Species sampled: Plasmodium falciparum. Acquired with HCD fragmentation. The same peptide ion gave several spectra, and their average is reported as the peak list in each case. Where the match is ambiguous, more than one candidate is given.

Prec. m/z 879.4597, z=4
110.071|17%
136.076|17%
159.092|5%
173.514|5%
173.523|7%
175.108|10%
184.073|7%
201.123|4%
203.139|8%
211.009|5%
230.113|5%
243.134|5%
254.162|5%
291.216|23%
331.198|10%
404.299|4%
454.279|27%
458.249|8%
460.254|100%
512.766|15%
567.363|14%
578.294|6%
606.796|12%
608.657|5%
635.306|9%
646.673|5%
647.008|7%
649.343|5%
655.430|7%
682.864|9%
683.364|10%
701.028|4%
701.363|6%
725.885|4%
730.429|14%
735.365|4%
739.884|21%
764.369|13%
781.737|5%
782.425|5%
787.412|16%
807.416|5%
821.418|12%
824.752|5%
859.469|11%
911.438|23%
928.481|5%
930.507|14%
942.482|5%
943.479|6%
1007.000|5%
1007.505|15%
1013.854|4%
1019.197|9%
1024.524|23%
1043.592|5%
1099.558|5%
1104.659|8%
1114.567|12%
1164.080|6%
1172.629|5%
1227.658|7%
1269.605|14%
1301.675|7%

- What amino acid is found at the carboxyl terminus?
  The residue is lysine (K).

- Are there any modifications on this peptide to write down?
  Yes, it bears an iTRAQ 4-plex tag on the N-terminus, carbamidomethylation on C11 and an iTRAQ 4-plex tag on K26.

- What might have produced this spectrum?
  [iTRAQ4plex]-LSDPRPLIYVC[Carbamidomethyl]DIHNYIEELAEYLYK[iTRAQ4plex] (99%)

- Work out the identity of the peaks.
  291.216 → y1
454.279 → y2
567.363 → y3
730.429 → y4
859.469 → y5
930.507 → y6
1043.592 → y7
1172.629 → y8
1301.675 → y9
1019.197 → y23^3+
460.254 → b3
787.412 → b12^2+
608.657 → b14^3+
646.673 → b15^3+
701.028 → b16^3+
781.737 → b18^3+
824.752 → b19^3+
243.134 → internal IE
254.162 → internal PR
110.071 → imm H
136.076 → imm Y
647.008 → b15^3+ isotope
701.363 → b16^3+ isotope

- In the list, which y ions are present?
  y1, y2, y3, y4, y5, y6, y7, y8, y9 and y23.